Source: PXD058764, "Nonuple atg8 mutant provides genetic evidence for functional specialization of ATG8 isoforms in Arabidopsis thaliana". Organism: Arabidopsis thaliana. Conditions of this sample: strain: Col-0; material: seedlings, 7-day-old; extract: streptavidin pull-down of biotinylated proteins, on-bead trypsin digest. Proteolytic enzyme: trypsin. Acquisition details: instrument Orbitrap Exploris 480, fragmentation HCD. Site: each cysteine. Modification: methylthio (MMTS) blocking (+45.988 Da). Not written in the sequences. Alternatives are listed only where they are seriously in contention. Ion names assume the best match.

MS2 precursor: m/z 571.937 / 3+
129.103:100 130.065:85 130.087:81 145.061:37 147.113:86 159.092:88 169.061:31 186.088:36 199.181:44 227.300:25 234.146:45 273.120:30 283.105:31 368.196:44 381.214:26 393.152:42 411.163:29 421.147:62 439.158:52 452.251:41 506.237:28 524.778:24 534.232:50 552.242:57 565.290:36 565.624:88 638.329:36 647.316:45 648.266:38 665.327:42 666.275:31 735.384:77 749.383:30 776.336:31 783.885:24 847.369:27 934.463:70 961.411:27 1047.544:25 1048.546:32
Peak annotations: {"147.113": "y1 +K", "381.214": "y3 +SF", "452.251": "y4 +A", "638.329": "y5 +W", "735.384": "y6 +P", "368.196": "y6^2+", "129.103": "y1-H2O", "130.087": "y1-NH3", "783.885": "y14-H2O^2+", "169.061": "b2-H2O", "283.105": "b3-H2O", "776.336": "b7-H2O", "847.369": "b8-H2O", "961.411": "b9-H2O", "273.120": "a3", "186.088": "int AN", "159.092": "imm(W)"}
Suggested sequence: EGNVEHQANPWASFK [0.90]
Modifications: none
Elemental formula: C76H108N22O24
Calculated mass: 1712.7907 Da
Matched intensity: 44%
Observed mass: 1712.789 Da
Order taken from the database: E1-N9, S13-F14